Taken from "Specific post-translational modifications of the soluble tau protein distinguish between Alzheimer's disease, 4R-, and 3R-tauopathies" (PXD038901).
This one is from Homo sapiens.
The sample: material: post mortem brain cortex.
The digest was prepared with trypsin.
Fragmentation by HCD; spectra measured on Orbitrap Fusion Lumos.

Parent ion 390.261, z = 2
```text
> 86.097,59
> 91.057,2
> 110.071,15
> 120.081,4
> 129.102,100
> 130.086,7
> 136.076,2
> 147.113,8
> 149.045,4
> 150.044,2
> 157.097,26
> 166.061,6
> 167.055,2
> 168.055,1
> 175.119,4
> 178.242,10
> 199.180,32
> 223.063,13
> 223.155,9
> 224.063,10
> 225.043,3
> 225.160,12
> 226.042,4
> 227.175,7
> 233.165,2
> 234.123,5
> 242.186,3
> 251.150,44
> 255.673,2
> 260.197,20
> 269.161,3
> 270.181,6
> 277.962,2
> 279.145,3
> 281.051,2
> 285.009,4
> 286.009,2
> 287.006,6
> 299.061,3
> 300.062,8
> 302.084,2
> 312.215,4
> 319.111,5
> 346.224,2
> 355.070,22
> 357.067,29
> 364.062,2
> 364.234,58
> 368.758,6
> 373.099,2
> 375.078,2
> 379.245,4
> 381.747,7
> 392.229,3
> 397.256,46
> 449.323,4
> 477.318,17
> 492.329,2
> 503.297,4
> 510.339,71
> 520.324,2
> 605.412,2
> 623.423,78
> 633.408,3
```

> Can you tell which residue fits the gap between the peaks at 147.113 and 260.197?
With a residue mass of 113.084, leucine or isoleucine (L/I) matches the gap of 113.084.

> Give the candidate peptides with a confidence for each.
VVALHLK
Confidence in the match: 90%
Next best: none

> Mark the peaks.
147.113,y1 +K
260.197,y2 +L
397.256,y3 +H
510.339,y4 +L
255.673,y4 2+
270.181,b3 +VVA
520.324,b5 +LH
633.408,b6 +L
129.102,y1-H2O
130.086,y1-NH3
379.245,y3-H2O
492.329,y4-H2O
242.186,a3
605.412,a6
381.747,precursor-NH3 2+
364.234,int LHL
86.097,Imm-L/I
110.071,Imm-H